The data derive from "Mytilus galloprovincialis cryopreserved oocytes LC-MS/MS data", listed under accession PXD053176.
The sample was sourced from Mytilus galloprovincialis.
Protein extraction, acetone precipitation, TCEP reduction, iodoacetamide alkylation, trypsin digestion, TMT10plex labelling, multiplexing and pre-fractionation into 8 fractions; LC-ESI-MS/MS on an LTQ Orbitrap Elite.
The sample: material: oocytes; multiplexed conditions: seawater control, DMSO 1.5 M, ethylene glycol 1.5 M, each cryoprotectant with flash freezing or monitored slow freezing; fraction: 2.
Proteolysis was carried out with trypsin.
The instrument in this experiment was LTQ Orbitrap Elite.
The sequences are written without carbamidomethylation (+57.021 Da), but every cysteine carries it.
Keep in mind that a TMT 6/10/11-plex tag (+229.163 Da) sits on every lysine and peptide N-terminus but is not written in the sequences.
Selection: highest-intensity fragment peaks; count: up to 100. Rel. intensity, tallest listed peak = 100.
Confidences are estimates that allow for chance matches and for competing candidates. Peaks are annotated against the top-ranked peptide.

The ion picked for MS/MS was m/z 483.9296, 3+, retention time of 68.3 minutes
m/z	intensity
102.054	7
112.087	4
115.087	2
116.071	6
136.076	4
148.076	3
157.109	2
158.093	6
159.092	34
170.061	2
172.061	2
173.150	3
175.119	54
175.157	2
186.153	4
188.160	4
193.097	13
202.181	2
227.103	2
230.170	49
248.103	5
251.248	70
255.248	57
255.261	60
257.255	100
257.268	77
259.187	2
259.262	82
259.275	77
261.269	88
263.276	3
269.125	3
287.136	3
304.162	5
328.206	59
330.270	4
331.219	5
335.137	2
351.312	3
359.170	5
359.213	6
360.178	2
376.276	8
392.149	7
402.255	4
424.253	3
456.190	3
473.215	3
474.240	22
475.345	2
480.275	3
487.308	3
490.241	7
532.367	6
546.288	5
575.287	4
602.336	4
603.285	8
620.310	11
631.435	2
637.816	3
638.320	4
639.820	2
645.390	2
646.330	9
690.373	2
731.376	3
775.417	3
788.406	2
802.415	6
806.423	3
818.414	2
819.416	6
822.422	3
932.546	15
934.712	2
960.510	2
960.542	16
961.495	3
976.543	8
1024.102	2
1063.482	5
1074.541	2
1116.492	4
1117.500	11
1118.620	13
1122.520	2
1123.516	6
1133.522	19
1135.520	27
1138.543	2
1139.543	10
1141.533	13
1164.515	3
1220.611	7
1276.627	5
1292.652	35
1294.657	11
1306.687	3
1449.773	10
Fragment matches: 175.119 [y1] | 304.162 [y2] | 490.241 [y3] | 424.253 [y4++] | 976.543 [y5] | 546.288 [y6++] | 359.213 [b1] | 474.240 [b2] | 603.285 [b3] | 960.542 [b4] | 157.109 [y1-H2O] | 158.093 [y1-NH3] | 287.136 [y2-NH3] | 473.215 [y3-NH3] | 1074.541 [y6-NH3] | 331.219 [a1] | 575.287 [a3] | 932.546 [a4] | 1449.773 [precursor] | 102.054 [imm. E] | 112.087 [imm. R-NH3] | 159.092 [imm. W] | 230.170 [intact tag]
Proposed peptides: {"EDEKWER": "probable"}
Modifications: only the fixed ones | Monoisotopic mass: 1448.7665 Da | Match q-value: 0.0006 | Species: Mytilus galloprovincialis | Neutral mass: 1448.767 Da | Stretches of unproven order: none